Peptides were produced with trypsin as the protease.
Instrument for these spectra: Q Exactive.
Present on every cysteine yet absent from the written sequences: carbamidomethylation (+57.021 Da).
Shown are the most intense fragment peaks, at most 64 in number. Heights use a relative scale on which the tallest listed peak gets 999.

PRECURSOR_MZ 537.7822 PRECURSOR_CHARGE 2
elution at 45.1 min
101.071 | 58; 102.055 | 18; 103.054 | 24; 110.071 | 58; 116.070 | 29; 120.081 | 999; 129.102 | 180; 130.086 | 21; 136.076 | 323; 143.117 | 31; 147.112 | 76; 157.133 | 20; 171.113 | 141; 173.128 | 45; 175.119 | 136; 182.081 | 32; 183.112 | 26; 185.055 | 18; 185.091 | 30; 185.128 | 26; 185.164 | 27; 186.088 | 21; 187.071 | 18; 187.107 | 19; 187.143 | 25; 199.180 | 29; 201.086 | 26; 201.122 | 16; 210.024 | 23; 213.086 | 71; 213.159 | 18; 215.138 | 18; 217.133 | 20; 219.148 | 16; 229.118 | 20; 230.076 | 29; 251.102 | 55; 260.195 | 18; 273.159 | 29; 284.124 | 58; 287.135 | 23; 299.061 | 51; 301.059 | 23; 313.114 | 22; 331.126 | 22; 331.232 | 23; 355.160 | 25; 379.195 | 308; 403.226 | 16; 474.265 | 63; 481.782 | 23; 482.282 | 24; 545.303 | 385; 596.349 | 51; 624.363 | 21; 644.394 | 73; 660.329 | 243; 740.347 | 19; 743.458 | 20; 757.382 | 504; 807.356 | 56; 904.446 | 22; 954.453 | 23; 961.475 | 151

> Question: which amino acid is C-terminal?
R, that is, arginine.

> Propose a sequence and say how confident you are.
IGFPDAAVER
Confidence in the match: near certain, 99%
Lower-ranked matches: none close

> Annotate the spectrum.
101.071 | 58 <n/a>; 102.055 | 18 <imm(E)>; 103.054 | 24 <n/a>; 110.071 | 58 <n/a>; 116.070 | 29 <n/a>; 120.081 | 999 <imm(F)>; 129.102 | 180 <n/a>; 130.086 | 21 <n/a>; 136.076 | 323 <n/a>; 143.117 | 31 <a2>; 147.112 | 76 <n/a>; 157.133 | 20 <n/a>; 171.113 | 141 <b2>; 173.128 | 45 <n/a>; 175.119 | 136 <y1>; 182.081 | 32 <n/a>; 183.112 | 26 <n/a>; 185.055 | 18 <n/a>; 185.091 | 30 <PD-CO internal>; 185.128 | 26 <n/a>; 185.164 | 27 <n/a>; 186.088 | 21 <n/a>; 187.071 | 18 <DA internal>; 187.107 | 19 <n/a>; 187.143 | 25 <n/a>; 199.180 | 29 <n/a>; 201.086 | 26 <n/a>; 201.122 | 16 <VE-CO internal>; 210.024 | 23 <n/a>; 213.086 | 71 <PD internal>; 213.159 | 18 <n/a>; 215.138 | 18 <n/a>; 217.133 | 20 <n/a>; 219.148 | 16 <n/a>; 229.118 | 20 <VE internal>; 230.076 | 29 <n/a>; 251.102 | 55 <n/a>; 260.195 | 18 <n/a>; 273.159 | 29 <y5++>; 284.124 | 58 <PDA internal>; 287.135 | 23 <y2-NH3>; 299.061 | 51 <n/a>; 301.059 | 23 <n/a>; 313.114 | 22 <n/a>; 331.126 | 22 <n/a>; 331.232 | 23 <n/a>; 355.160 | 25 <PDAA internal>; 379.195 | 308 <y7++>; 403.226 | 16 <y3>; 474.265 | 63 <y4>; 481.782 | 23 <n/a>; 482.282 | 24 <n/a>; 545.303 | 385 <y5>; 596.349 | 51 <n/a>; 624.363 | 21 <n/a>; 644.394 | 73 <n/a>; 660.329 | 243 <y6>; 740.347 | 19 <n/a>; 743.458 | 20 <n/a>; 757.382 | 504 <y7>; 807.356 | 56 <n/a>; 904.446 | 22 <y8>; 954.453 | 23 <n/a>; 961.475 | 151 <y9>

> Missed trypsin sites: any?
Missed cleavages: none.

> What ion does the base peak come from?
Peak m/z 120.081 -> imm(F): the immonium ion of phenylalanine.

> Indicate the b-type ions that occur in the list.
b2.

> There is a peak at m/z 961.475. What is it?
m/z 961.475 corresponds to y9, i.e. the last 9 residues (GFPDAAVER), charge 1+.